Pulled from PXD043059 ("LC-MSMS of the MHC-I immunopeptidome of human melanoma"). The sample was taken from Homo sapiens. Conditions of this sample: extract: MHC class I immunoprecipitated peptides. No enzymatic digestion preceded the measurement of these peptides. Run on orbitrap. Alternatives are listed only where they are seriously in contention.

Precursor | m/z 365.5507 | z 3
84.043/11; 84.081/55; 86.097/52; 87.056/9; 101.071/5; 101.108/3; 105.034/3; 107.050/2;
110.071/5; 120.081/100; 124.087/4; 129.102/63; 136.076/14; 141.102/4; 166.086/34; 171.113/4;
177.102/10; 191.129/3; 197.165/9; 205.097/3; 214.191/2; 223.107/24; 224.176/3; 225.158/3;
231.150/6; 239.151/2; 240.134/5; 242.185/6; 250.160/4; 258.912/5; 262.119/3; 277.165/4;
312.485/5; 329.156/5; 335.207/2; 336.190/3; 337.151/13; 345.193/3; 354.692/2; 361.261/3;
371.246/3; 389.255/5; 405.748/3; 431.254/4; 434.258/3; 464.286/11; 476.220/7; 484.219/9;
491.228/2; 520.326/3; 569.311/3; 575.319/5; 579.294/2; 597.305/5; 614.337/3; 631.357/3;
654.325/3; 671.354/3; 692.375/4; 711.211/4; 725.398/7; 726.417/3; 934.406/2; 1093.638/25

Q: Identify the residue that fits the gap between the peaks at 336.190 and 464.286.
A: A gap of 128.096 fits lysine (K), residue mass 128.095.

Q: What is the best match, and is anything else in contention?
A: KIFNQKIGF
How sure: 99%

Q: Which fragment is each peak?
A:
- y1 +F, 166.086
- y2 +G, 223.107
- y3 +I, 336.190
- y4 +K, 464.286
- b2 +KI, 242.185
- b3 +F, 389.255
- b5 +NQ, 631.357
- y2-H2O, 205.097
- y5-NH3, 575.319
- b2-H2O, 224.176
- b2-NH3, 225.158
- b3-H2O, 371.246
- a1, 101.108
- a2, 214.191
- a3, 361.261
- int(IG), 171.113
- int(FN), 262.119
- Q-NH3 immonium, 84.043
- K-NH3 immonium, 84.081
- L/I immonium, 86.097
- N immonium, 87.056
- Q immonium, 101.071
- F immonium, 120.081